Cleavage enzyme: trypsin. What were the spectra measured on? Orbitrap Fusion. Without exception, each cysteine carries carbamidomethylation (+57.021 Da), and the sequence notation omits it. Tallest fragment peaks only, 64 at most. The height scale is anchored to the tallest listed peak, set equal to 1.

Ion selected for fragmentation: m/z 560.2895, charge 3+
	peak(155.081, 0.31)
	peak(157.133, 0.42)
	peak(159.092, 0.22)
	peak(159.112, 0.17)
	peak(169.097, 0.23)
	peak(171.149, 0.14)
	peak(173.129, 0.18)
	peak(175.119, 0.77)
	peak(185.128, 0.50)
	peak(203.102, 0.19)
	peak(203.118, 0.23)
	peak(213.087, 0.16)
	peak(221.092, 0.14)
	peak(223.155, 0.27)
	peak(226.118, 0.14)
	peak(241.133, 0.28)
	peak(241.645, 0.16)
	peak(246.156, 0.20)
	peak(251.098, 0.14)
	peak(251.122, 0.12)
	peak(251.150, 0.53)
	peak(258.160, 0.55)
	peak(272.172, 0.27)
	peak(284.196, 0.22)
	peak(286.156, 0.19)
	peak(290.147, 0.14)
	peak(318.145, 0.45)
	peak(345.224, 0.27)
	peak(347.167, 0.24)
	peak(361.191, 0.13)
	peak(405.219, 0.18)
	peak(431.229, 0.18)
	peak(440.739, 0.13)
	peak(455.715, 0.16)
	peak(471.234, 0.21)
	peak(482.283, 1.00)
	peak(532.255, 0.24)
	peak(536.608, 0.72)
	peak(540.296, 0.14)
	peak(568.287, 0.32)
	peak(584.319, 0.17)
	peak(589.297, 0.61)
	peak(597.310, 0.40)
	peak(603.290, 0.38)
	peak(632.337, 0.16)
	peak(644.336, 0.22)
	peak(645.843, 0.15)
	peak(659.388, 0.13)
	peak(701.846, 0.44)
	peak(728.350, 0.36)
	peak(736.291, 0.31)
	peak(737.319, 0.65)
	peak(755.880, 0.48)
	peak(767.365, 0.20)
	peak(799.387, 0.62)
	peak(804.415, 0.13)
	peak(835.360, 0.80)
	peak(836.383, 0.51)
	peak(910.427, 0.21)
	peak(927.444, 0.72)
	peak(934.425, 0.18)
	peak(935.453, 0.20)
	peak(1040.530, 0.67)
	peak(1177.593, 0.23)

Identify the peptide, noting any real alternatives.
* APGYLHLQAMDHVAR, probability 99%

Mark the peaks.
  169.097 b2
  175.119 y1
  226.118 b3
  241.645 y4++
  246.156 y2
  318.145 PGY internal
  345.224 y3
  431.229 PGYL internal
  440.739 b8++
  455.715 y8-NH3++
  471.234 GYLH internal
  482.283 y4
  536.608 y14+++
  568.287 PGYLH internal
  589.297 y10++
  597.310 y5
  645.843 y11++
  728.350 y6
  755.880 y13++
  799.387 y7
  804.415 y14++
  910.427 y8-NH3
  927.444 y8
  1040.530 y9
  1177.593 y10